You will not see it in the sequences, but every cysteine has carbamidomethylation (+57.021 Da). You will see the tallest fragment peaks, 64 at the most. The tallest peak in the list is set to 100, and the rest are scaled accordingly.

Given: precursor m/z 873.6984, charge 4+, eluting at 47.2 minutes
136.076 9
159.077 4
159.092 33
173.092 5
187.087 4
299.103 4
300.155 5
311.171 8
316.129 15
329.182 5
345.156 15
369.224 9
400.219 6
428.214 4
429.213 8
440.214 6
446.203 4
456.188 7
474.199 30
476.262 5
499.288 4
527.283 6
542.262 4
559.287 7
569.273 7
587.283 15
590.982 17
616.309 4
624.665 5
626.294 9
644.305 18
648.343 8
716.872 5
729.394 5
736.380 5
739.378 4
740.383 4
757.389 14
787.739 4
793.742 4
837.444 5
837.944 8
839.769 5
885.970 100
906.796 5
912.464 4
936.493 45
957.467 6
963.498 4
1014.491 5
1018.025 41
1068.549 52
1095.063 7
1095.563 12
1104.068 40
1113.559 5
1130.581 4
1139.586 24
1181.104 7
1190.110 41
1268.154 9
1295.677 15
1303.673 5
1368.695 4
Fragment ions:
  369.224 y(3)+ +PPR
  740.383 y(6)+ +YHA
  1295.677 y(11)+
  648.343 y(11)++
  716.872 y(12)++ +H
  837.444 y(15)++ +GAL
  885.970 y(16)++ +P
  590.982 y(16)+++
  936.493 y(17)++ +T
  624.665 y(17)+++
  1018.025 y(18)++ +Y
  1068.549 y(19)++ +T
  1104.068 y(20)++ +A
  736.380 y(20)+++
  1139.586 y(21)++ +A
  1190.110 y(22)++ +T
  793.742 y(22)+++
  1268.154 y(24)++ +GV
  1303.673 y(25)++ +A
  912.464 y(26)+++ +E
  159.077 b(2)+ +SA
  345.156 b(3)+ +W
  474.199 b(4)+ +E
  587.283 b(5)+ +L
  644.305 b(6)+ +G
  757.389 b(7)+ +I
  957.467 b(9)+ +EA
  1014.491 b(10)+ +G
  1113.559 b(11)+ +V
  1095.063 y(20)-H2O++
  1130.581 y(21)-H2O++
  1181.104 y(22)-H2O++
  456.188 b(4)-H2O+
  569.273 b(5)-H2O+
  626.294 b(6)-H2O+
  739.378 b(7)-H2O+
  446.203 a(4)+
  559.287 a(5)+
  616.309 a(6)+
  729.394 a(7)+
  173.092 int TA
  300.155 int ELG
  316.129 int WE
  329.182 int AGVT
  429.213 int WEL
  476.262 int PGALH
  136.076 imm. Y
  159.092 imm. W
  837.944 y(15)++ isotope
  1095.563 y(20)-H2O++ isotope
Top hit: SAWELGIEAGVTAATYTPGALHPHLAHYHAPPR - 0.99
Modifications: none
Formula: C160H235N45O44
Intensity explained: 91%
Bonds covered: 21 of 32
Species: Homo sapiens
Measured neutral mass: 3490.764 Da

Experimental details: The sample under study is from Homo sapiens. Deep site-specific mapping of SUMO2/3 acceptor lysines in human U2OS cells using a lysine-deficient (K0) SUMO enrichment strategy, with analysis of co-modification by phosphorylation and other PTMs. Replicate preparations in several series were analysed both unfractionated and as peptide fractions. Experimental condition: strain: U2OS; material: cells; method: Q Exactive HF; fraction: F6. Enzymatic digestion was performed using trypsin. Method used for fragmentation: HCD.